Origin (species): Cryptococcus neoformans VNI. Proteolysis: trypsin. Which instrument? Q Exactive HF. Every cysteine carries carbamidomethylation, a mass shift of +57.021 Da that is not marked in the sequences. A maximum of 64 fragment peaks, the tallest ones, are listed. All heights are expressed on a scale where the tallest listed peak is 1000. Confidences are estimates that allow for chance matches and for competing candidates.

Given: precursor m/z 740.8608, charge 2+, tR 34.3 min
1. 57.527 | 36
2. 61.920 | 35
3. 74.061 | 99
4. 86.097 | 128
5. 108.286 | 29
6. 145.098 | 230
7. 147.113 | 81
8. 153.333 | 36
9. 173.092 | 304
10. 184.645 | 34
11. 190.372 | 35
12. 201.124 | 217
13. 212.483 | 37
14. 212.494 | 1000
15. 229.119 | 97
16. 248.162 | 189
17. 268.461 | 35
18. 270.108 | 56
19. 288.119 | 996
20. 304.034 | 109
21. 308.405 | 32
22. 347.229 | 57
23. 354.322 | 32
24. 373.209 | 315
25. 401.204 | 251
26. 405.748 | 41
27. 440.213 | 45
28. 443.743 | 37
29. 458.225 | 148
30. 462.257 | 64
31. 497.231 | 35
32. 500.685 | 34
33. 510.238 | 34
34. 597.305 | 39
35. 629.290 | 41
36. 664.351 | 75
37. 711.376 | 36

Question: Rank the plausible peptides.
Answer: TADIGGNSTTTDVTK, probability 99%

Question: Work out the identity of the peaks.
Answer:
b3 288.119
a4 373.209
b2 173.092
b4 401.204
a2 145.098
VT internal 201.124
y2 248.162
b5 458.225
L/I immonium 86.097
a1 74.061
DI internal 229.119
y1 147.113
y6 664.351
y4 462.257
y3 347.229
b3-18 270.108
b5-18 440.213
b7 629.290
y12^2+ 597.305
b6-18 497.231

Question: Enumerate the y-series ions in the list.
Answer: y1, y2, y3, y4, y6 and y12.

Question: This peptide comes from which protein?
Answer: Isocitrate dehydrogenase [NAD] subunit 1, mitochondrial (CNAG_07851, J9VXW3), residues 357 to 371.